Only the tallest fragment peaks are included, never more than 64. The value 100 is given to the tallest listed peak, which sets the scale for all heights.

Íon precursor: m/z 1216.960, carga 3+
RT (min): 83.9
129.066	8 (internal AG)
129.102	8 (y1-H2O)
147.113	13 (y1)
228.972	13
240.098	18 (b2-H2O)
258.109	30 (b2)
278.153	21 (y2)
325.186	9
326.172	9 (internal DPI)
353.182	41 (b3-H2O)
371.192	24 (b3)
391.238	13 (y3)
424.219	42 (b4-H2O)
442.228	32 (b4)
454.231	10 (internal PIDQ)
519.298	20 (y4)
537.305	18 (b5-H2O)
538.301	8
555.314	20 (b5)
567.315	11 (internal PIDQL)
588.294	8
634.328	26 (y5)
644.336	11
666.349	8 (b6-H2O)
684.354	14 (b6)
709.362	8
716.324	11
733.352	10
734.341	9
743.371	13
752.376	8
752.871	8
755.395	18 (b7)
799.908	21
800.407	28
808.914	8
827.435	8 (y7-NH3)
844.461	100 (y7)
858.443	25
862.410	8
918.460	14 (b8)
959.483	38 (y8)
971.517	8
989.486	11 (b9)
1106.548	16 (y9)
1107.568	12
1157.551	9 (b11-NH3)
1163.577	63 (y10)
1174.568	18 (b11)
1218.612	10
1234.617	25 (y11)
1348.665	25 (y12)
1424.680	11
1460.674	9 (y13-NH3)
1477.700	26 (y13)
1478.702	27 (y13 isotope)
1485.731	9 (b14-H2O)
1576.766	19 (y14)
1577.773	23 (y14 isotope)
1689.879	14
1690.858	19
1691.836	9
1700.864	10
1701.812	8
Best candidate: EQLAIEAYANALESLVMILVENAGFDPIDQLMK
Match probability: 0.99
Competing matches: n/a
Modified residues: none; Molecular formula: C163H262N38O52S2; Calculated monoisotopic mass: 3647.8467 Da; Explained intensity: 73%; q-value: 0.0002; Order not shown by the fragments: E1-Q2, N10-A11, L12-L19, P27-I28

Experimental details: Experimental condition: organism: Metallosphaera javensis and Candidatus Micrarchaeota ARM-1; material: whole cells; treatment: co-culture with symbiont ARM-1. Enzyme used for proteolysis: trypsin. Spectra from Orbitrap Exploris 480, fragmentation method HCD.